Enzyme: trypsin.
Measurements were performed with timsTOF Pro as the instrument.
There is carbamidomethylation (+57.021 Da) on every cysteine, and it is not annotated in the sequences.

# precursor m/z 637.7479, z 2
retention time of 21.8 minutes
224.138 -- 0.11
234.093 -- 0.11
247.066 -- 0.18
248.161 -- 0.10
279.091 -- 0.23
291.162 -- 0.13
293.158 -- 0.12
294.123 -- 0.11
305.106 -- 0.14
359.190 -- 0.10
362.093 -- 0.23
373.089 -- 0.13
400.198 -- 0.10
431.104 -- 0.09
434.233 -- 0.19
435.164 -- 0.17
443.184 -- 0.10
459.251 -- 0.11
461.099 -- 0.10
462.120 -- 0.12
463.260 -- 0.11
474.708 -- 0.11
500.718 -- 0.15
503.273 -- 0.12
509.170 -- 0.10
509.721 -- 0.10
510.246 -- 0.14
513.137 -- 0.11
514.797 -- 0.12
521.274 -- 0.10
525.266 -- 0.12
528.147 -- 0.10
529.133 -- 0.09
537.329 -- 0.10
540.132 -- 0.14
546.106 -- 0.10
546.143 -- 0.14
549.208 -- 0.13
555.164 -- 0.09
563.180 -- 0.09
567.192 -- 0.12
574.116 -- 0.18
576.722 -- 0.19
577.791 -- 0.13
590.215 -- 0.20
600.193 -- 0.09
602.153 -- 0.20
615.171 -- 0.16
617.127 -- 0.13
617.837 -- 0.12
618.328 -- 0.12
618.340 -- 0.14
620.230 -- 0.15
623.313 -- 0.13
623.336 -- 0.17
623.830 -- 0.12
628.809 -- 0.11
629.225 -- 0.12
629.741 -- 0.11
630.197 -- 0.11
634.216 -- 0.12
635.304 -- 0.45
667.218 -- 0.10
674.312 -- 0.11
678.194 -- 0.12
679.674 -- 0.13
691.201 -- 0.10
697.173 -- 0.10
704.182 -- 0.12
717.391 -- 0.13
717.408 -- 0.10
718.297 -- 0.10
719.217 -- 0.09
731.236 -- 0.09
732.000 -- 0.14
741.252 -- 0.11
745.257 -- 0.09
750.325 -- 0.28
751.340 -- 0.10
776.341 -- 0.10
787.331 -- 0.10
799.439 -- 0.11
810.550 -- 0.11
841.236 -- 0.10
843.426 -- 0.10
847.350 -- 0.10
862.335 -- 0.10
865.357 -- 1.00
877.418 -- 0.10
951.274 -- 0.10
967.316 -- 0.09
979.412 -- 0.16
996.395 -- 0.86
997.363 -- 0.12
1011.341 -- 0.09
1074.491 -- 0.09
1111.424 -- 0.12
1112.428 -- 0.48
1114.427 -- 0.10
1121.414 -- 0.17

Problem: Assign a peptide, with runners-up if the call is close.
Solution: YDMDDNSWTK [99%]

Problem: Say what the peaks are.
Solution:
mz,ion
248.161,y2
434.233,y3
521.274,y4
635.304,y5
750.325,y6
865.357,y7
996.395,y8
1111.424,y9
279.091,b2
847.350,y7-H2O
629.225,prec-NH3²⁺

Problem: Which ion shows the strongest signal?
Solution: The peak at m/z 865.357 comes from y7, that is, the last 7 residues (DDNSWTK), charge 1+.

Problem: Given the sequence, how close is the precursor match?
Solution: The calculated m/z comes out at 637.7533, for an error of -8.5 ppm.